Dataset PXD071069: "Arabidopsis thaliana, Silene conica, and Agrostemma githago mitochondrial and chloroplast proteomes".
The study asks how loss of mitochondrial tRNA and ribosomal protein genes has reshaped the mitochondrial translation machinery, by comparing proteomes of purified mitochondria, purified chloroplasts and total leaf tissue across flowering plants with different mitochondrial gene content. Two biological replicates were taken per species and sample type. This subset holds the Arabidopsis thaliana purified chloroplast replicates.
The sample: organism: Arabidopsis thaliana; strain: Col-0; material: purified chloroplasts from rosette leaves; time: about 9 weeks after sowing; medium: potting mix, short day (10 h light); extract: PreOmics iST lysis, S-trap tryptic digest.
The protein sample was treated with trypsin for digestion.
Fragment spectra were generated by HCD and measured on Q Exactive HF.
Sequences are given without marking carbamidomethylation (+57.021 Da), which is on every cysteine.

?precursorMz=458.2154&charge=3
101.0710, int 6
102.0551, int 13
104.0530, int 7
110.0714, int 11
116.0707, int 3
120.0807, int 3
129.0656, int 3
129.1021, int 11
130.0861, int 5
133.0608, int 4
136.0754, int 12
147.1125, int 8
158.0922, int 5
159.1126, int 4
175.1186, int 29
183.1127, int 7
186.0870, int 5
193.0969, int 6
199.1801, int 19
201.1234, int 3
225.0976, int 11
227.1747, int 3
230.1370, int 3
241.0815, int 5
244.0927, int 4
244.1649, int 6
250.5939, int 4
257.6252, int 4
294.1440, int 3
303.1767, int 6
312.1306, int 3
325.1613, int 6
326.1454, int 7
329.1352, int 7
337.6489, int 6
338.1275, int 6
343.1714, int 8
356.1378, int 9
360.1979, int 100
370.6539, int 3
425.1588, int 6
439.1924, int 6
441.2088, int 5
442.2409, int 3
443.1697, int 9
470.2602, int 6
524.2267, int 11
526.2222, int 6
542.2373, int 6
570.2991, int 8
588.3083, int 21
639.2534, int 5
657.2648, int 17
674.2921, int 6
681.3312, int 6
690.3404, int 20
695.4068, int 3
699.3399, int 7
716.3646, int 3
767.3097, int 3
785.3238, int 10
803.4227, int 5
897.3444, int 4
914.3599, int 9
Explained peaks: y1 (175.1186), y2 (303.1767), y3 (360.1979), y4++ (230.1370), y5 (588.3083), y6 (716.3646), b3 (356.1378), b4 (443.1697), b5 (542.2373), b6 (657.2648), b6++ (329.1352), b7 (785.3238), b8 (914.3599), y1-NH3 (158.0922), y3-NH3 (343.1714), y4-NH3 (442.2409), y5-H2O (570.2991), y6-NH3 (699.3399), b3-H2O (338.1275), b4-H2O (425.1588), b5-H2O (524.2267), b6-H2O (639.2534), b7-H2O (767.3097), b8-NH3 (897.3444), internal-GQ (186.0870), internal-SH (225.0976), internal-DQ (244.0927), internal-SHS (312.1306), internal-HSVD (439.1924), immonium Q (101.0710), immonium E (102.0551), immonium M (104.0530), immonium H (110.0714)
Hits:
* MSHSVDQEVGQR (high, 99%)
Mass error: +3.1 ppm
Backbone bonds with an ion: 9 of 11
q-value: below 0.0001
Neutral mass: 1371.624 Da